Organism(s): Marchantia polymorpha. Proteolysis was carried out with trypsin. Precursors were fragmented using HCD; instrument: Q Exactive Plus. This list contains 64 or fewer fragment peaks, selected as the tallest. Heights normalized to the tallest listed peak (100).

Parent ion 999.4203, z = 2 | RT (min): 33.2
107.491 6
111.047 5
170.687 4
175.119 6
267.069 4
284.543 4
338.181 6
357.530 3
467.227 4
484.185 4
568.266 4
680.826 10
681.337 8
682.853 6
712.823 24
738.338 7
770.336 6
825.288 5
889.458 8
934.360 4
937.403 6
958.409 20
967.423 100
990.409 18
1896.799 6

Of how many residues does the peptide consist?
Its length is 17 residues.

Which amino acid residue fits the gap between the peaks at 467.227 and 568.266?
The peaks are 101.039 apart, matching threonine (T) with residue mass 101.048.

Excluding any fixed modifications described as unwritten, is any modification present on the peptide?
Yes, acetylation on the N-terminus and oxidation on M10.

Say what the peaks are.
175.119 y1, 338.181 y2, 467.227 y3, 568.266 y4, 680.826 y12-64^2, 712.823 y12^2, 738.338 y13-64^2, 770.336 y13^2, 825.288 b8, 889.458 y7, 967.423 precursor-64^2, 990.409 precursor-18^2

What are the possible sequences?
{"[Acetyl]-AETDDGGHHM[Oxidation]HALTEYR": "99%"}